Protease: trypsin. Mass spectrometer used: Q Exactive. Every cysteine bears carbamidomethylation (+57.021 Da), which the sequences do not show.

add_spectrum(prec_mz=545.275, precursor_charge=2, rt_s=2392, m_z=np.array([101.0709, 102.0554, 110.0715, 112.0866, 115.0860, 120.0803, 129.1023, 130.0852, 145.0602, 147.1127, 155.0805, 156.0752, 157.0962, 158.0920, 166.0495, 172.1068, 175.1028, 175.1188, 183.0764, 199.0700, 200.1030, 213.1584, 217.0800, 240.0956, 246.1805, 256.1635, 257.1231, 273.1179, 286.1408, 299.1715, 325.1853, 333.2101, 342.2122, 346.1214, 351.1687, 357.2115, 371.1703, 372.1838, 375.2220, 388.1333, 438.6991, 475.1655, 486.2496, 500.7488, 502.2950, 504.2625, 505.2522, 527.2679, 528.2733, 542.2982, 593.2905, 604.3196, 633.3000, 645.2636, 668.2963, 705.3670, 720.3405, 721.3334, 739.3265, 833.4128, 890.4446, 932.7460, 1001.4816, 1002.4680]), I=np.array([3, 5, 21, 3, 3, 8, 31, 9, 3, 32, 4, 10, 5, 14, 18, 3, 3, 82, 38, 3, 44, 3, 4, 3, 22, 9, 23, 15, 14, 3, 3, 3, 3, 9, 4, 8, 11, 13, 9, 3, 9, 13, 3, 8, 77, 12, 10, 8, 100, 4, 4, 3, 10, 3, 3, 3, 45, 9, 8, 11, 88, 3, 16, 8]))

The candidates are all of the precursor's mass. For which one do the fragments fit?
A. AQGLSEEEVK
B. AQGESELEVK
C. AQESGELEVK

A. Per candidate, the matched b and y ions number 10 for A, 7 for B and 5 for C.

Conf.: high
Ions assigned:
101.07	imm Q
102.06	imm E
129.10	y1-H2O
130.09	y1-NH3
147.11	y1
172.11	a2
183.08	b2-NH3
200.10	b2
240.10	b3-NH3
246.18	y2
257.12	b3
299.17	int QGL
346.12	int SEE
357.21	y3-H2O
375.22	y3
388.13	int EEE
475.17	int SEEE
486.25	y4-H2O
500.75	y9-H2O++
504.26	y4
633.30	y5
720.34	y6
833.41	y7
890.44	y8
1001.48	y9-NH3